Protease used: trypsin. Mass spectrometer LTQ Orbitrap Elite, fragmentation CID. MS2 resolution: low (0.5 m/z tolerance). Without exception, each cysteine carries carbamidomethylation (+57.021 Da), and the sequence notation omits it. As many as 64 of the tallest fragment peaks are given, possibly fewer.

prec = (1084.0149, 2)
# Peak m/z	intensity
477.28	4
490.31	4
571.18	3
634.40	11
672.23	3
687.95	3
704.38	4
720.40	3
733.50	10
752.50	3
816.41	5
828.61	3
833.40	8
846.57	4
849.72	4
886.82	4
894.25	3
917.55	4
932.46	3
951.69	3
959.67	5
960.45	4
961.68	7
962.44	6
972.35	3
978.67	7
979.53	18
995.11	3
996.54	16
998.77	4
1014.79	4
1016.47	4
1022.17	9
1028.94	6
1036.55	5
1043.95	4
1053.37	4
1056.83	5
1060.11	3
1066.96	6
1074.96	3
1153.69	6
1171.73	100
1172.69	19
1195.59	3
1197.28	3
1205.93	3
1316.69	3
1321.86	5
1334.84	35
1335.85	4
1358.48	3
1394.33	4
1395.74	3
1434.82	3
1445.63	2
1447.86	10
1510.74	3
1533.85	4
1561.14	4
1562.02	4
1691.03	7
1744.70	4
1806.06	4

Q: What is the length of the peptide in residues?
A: Residue count: 19.

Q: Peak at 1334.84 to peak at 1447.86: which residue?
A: The two peaks differ by 113.02; this matches leucine or isoleucine (L/I), residue mass 113.08.

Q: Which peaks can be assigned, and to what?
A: y4 (490.31); y6 +GS (634.40); y7 +V (733.50); y8 +L (846.57); y9 +L (959.67); y11 +PD (1171.73); y12 +Y (1334.84); y13 +L (1447.86); y15 +EN (1691.03); y16 +D (1806.06); b4 (477.28); b6 +EN (720.40); b7 +L (833.40); b8 +Y (996.54); b12 (1434.82); b13 +V (1533.85); y8-H2O (828.61); y11-H2O (1153.69); b7-NH3 (816.41); b8-NH3 (979.53); y11 13C (1172.69); y12 13C (1335.85)

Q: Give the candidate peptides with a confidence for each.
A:
1) M[+15.9949]DVDENLYPDLLVGSLSDR, 99%

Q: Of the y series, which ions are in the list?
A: y4, y6, y7, y8, y9, y11, y12, y13, y15 and y16.

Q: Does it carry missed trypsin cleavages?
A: No missed cleavages.

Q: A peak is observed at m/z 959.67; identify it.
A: m/z 959.67 is y9: the last 9 residues (LLVGSLSDR), charge 1+.